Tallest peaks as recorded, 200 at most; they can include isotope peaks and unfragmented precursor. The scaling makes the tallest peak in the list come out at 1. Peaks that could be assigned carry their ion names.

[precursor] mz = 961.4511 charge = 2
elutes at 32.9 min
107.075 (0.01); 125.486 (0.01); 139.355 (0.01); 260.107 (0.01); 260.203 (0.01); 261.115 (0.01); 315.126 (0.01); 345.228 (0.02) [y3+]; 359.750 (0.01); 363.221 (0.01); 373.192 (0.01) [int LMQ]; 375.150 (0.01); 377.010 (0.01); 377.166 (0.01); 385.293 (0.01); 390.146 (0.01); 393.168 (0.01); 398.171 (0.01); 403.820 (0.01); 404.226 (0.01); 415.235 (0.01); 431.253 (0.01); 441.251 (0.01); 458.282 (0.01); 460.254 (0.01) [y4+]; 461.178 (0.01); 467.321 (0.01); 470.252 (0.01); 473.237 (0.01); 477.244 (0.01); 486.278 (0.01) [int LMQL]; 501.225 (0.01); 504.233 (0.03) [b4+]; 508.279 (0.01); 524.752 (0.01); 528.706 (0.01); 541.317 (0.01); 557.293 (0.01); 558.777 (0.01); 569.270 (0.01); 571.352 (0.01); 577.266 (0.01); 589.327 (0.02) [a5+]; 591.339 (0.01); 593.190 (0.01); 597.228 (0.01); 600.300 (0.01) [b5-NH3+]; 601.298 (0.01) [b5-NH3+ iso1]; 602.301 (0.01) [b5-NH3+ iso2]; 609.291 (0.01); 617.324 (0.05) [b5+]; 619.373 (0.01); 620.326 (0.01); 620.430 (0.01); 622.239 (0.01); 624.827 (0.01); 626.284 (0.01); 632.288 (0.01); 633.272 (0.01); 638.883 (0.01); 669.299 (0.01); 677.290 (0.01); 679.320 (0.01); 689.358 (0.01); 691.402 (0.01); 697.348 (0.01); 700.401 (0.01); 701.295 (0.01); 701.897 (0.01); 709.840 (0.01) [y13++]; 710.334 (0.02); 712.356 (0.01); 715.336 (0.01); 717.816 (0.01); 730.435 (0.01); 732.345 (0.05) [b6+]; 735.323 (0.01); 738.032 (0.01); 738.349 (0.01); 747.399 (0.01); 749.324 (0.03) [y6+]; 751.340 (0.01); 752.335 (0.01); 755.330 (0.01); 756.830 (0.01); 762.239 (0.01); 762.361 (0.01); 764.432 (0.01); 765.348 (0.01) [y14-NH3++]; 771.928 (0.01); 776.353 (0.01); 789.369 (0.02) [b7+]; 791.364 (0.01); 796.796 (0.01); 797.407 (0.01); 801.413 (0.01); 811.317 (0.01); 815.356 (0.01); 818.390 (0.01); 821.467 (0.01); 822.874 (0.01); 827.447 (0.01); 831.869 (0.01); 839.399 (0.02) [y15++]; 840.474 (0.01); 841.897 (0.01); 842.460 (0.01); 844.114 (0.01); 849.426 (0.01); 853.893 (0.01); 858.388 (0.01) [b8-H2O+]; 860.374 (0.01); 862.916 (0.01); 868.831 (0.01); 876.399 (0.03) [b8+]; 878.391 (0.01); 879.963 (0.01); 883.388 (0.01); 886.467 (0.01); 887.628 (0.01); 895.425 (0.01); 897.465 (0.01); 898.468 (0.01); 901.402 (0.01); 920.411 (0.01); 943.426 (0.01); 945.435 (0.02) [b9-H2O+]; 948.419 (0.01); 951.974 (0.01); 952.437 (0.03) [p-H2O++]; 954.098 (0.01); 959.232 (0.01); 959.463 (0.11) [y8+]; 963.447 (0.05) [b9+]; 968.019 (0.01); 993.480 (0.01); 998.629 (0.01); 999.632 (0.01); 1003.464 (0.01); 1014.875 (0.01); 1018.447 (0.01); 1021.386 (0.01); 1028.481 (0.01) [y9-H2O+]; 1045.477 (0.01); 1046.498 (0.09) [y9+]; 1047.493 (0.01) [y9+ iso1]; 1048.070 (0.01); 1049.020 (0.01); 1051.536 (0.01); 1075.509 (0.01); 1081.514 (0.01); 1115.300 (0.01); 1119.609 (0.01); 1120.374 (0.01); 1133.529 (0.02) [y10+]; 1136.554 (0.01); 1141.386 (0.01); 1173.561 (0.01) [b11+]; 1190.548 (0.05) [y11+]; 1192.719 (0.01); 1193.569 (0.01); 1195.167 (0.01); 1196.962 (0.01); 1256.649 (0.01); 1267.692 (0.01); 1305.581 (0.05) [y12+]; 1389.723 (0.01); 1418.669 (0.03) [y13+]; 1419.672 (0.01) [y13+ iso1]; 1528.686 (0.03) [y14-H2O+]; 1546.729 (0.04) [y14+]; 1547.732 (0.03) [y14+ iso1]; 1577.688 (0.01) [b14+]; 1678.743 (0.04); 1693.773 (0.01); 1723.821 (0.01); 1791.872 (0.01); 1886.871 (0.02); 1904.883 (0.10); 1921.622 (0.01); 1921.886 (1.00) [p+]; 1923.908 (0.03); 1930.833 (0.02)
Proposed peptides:
* MLMQLDGSSPIC[+57.0215]EDIGR - near certain
Molecular formula: C78H132N22O28S3 | Theoretical neutral mass: 1920.8744 Da | Precursor error: +6.9 ppm | Share of listed intensity explained: 68% | Bond coverage: 11 of 16 | Neutral mass: 1920.888 Da | Cleavage: one end was not made by the enzyme | Residues whose order the peaks leave open: M1-L2, P10-I11, C12-E13, I15-R17

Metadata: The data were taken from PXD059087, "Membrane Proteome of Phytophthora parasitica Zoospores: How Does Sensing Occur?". The sample was sourced from Phytophthora nicotianae. The sample: material: zoospore flagella membrane fraction; time: zoospore stage; medium: V8 liquid medium, then 2% water agar for 7 days, zoospores released in water; extract: membrane-enriched (Mem-PER), SDS-PAGE gel band in-gel tryptic digest. Digested with trypsin. The mass spectrometer used for acquisition was timsTOF Pro.